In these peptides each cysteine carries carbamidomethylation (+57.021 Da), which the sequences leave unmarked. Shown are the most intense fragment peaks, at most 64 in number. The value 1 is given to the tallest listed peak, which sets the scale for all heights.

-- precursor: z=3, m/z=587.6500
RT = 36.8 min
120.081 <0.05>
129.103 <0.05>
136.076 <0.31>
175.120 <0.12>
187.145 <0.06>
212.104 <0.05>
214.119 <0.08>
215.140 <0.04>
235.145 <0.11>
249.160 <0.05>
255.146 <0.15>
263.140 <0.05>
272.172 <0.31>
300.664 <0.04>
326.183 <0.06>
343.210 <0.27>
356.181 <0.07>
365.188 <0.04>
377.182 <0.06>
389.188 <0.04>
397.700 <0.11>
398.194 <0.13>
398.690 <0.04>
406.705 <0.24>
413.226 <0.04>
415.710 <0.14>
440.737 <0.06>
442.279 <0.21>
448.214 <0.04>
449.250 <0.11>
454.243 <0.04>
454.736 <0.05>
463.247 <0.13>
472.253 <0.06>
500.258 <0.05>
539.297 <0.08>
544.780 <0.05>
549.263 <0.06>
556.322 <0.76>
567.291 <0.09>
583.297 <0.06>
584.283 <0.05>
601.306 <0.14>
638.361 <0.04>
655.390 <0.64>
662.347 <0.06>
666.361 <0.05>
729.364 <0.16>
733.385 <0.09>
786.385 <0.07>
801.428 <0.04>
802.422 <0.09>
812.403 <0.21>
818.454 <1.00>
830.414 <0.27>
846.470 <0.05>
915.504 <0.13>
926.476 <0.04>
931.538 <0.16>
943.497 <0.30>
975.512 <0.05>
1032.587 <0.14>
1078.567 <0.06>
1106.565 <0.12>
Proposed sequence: QRQSTQTLYVNVAPR
Est. probability: 90%
Mods: none | Formula: C75H125N25O24 | Monoisotopic mass: 1759.9329 Da | Backbone bonds with an ion: 12 of 14 | Protein's organism: Homo sapiens
Peak assignments: 818.454: y7; 556.322: y5; 655.390: y6; 136.076: imm. Y; 272.172: y2; 943.497: b8; 343.210: y3; 830.414: b7; 406.705: b7-18^2; 442.279: y4; 812.403: b7-18; 931.538: y8; 729.364: b6; 255.146: y2-17; 1032.587: y9; 415.710: b7^2; 601.306: b5; 915.504: a8; 463.247: b8-18^2; 1106.565: b9; 175.120: y1; 235.145: YV-28 internal; 802.422: a7; 214.119: VN internal; 539.297: y5-17; 356.181: b6-18^2; 326.183: y3-17; 377.182: YVN internal; 583.297: b5-18; 1078.567: a9; 187.145: TL-28 internal; 472.253: b8^2; 544.780: b9-18^2; 584.283: b5-17; 500.258: b4; 263.140: YV internal; 365.188: b6^2; 801.428: y7-17; 926.476: b8-17; 638.361: y6-17; 215.140: TL internal; 413.226: b3

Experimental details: This one is from Homo sapiens. The digestion used trypsin. Note that fragmentation was by HCD.